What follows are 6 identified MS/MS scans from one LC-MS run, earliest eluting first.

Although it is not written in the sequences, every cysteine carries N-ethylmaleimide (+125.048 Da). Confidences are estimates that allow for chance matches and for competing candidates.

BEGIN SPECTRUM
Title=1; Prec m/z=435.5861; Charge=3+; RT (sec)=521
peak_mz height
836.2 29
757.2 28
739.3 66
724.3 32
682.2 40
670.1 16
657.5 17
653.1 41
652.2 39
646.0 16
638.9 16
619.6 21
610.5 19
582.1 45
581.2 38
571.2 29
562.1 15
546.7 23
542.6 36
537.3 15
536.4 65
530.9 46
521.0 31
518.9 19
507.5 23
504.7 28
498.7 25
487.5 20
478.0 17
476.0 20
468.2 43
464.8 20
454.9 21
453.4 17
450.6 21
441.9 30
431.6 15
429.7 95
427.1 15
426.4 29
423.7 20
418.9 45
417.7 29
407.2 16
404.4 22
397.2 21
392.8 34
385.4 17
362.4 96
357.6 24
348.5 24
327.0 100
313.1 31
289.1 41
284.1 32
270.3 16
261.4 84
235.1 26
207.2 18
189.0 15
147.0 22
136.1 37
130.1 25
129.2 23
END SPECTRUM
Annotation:
147.0  y1
284.1  y2
397.2  y3
468.2  y4
581.2  y5
407.2  b3
521.0  b4
362.4  b6²⁺
836.2  b7
418.9  b7²⁺
327.0  y6²⁺ or b5²⁺
652.2  b5 or y6
Candidates, best first:
1. IRHNMAIAIHK picked at isotope +1 (confident, 99%)

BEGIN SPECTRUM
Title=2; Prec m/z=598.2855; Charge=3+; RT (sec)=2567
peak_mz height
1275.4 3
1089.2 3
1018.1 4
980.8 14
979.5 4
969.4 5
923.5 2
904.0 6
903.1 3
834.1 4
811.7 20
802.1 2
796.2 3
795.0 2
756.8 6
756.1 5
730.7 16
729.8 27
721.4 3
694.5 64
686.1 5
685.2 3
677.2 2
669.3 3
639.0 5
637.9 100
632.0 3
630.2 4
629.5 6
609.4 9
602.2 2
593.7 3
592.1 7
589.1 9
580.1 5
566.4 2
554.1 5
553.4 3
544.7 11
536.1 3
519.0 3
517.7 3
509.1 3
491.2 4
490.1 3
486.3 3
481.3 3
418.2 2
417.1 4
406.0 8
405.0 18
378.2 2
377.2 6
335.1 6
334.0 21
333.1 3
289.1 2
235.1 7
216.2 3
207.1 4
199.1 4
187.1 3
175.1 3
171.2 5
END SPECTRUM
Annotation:
175.1  y1
289.1  y2
417.1  y4
554.1  y5
669.3  y6
756.1  y7
509.1  y9²⁺
544.7  y10²⁺
609.4  y11²⁺
637.9  y12²⁺
694.5  y13²⁺
729.8  y14²⁺
811.7  y15²⁺
334.0  b3
405.0  b4
Candidates, best first:
1. GLYAIGEANFSDHGANR picked at isotope +1 (confident, 99%)

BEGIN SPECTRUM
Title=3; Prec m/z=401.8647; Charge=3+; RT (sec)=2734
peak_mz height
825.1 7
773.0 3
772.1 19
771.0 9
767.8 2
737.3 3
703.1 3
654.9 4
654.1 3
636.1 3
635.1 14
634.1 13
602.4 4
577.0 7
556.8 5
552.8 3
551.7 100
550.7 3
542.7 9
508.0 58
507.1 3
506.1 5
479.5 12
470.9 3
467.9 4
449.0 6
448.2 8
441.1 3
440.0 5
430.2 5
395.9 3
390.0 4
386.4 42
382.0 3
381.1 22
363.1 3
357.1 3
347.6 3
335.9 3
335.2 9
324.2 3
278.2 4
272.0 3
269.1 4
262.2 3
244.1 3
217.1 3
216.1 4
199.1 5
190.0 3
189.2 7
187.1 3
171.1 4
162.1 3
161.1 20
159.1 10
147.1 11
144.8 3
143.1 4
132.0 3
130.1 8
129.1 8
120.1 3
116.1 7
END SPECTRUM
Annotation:
147.1  y1
278.2  y2
335.2  y3
448.2  y4
634.1  y5
386.4  y6²⁺
479.5  y7²⁺
508.0  y8²⁺
551.7  y9²⁺
189.2  b2
129.1  y1-H2O
161.1  a2
542.7  y9-NH3²⁺ or y9-H2O²⁺
159.1  imm. W
Candidates, best first:
1. TSGWHWLGMK picked at isotope +1 (confident, 99%)

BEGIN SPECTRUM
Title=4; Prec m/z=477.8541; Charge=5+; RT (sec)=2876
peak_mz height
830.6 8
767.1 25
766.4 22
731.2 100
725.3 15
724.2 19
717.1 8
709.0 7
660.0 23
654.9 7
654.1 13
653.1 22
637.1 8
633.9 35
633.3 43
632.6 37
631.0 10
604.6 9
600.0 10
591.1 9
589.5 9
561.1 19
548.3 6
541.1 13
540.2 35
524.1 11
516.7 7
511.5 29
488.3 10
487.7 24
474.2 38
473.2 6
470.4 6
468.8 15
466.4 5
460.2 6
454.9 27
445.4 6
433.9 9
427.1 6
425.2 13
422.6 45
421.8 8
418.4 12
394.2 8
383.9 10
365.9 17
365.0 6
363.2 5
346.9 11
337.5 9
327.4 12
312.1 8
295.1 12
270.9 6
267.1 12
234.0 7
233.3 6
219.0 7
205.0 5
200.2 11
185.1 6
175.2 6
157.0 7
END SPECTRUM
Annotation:
175.2  y1
312.1  y2
425.2  y3
540.2  y4
653.1  y5
724.2  y6
604.6  b11²⁺
633.3  b12²⁺
731.2  b14²⁺
487.7  b14³⁺
766.4  b15²⁺
830.6  b16²⁺
295.1  y2-NH3
541.1  y4 M+1
Candidates, best first:
1. HRGDVYATHGLGPVAQALDIHR picked at isotope +2 (confident, 99%)

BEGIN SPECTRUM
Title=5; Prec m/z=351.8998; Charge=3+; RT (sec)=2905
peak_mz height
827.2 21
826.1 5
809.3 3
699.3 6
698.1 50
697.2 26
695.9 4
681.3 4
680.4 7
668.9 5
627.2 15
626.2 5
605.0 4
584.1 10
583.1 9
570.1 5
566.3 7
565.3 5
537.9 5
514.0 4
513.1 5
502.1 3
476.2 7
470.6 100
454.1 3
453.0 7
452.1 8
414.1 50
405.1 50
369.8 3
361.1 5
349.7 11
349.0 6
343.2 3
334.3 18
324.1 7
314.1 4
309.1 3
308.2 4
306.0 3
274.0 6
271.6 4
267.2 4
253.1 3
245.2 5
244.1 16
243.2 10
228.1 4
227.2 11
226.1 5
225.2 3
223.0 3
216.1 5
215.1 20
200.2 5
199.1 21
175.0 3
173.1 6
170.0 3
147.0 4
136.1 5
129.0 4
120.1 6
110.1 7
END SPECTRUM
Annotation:
147.0  y1
244.1  y2
349.7  y6²⁺
414.1  y7²⁺
470.6  y8²⁺
227.2  b2
405.1  b7²⁺
199.1  a2
Candidates, best first:
1. ILEALRIPK picked at isotope +1 (confident, 99%)

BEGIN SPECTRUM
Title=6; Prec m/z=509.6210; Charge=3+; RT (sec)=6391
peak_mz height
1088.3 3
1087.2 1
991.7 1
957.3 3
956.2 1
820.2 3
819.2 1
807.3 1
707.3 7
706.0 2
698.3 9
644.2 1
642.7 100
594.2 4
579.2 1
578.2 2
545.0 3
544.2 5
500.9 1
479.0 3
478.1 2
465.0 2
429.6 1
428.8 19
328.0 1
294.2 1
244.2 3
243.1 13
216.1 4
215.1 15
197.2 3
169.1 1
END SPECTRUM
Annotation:
479.0  y8²⁺
544.2  y9²⁺
594.2  y10²⁺
642.7  y11²⁺
428.8  y11³⁺
243.1  b2
707.3  b6
820.2  b7
215.1  a2
698.3  y12-NH3²⁺ or y12-H2O²⁺
Candidates, best first:
1. IEPVMHIIDIAFK picked at isotope +1 (confident, 99%)

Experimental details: The peptides come from proteins digested with trypsin. MS2 spectra: HCD, acquired on Orbitrap Fusion Lumos. The fragment scans are low resolution (about ±0.5 m/z).